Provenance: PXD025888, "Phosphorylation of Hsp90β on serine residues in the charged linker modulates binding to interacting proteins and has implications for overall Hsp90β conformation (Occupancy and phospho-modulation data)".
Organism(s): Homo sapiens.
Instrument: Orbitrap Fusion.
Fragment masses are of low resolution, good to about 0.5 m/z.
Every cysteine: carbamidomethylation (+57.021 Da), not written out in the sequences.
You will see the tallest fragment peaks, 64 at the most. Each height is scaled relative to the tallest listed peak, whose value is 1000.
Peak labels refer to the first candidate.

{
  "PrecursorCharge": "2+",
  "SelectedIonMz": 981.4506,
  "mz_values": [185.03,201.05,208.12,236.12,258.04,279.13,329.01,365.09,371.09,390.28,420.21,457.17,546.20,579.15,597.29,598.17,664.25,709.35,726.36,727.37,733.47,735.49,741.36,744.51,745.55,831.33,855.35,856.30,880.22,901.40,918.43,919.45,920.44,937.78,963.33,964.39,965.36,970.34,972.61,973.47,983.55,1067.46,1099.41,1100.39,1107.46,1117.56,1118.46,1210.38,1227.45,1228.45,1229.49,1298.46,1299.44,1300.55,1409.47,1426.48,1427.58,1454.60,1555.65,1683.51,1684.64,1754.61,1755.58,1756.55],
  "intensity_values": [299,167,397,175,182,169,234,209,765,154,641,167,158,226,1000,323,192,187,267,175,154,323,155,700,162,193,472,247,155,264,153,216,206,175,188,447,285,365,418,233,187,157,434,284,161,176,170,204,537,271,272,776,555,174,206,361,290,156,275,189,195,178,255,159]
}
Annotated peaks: 185.03 (y1 +R[Label:13C(6)15N(4)]) | 371.09 (y2 +W) | 597.29 (y4 +PE) | 726.36 (y5 +E) | 855.35 (y6 +E) | 970.34 (y7 +D) | 1099.41 (y8 +E) | 1227.45 (y9 +Q) | 1298.46 (y10 +A) | 1426.48 (y11 +Q) | 1754.61 (y14 +AEQ) | 208.12 (b2 +AK[Label:13C(6)15N(2)]) | 279.13 (b3 +A) | 664.25 (b6 +EQQ) | 735.49 (b7 +A) | 1107.46 (b10 +QED) | 579.15 (y4-H2O) | 709.35 (y5-NH3) | 1210.38 (y9-NH3) | 1409.47 (y11-NH3) | 390.28 (b4-H2O) | 972.61 (p-H2O++) | 598.17 (y4 iso1) | 856.30 (y6 iso1) | 1100.39 (y8 iso1) | 1228.45 (y9 iso1) | 1299.44 (y10 iso1) | 1427.58 (y11 iso1)
Likeliest peptide: AK[Label:13C(6)15N(2)]AEQQAQEDEEPEWR[Label:13C(6)15N(4)]
Estimated confidence: 0.99
Mods: a heavy SILAC label on K2 and a heavy SILAC label on R16; Elemental formula: C69[13C]12H122N18[15N]6O32; Calculated mass: 1960.8882 Da; Intensity explained: 55%; Taxon: Homo sapiens; Measured neutral mass: 1960.887 Da; Order taken from the database: A1-K2, E4-Q5, P13-E14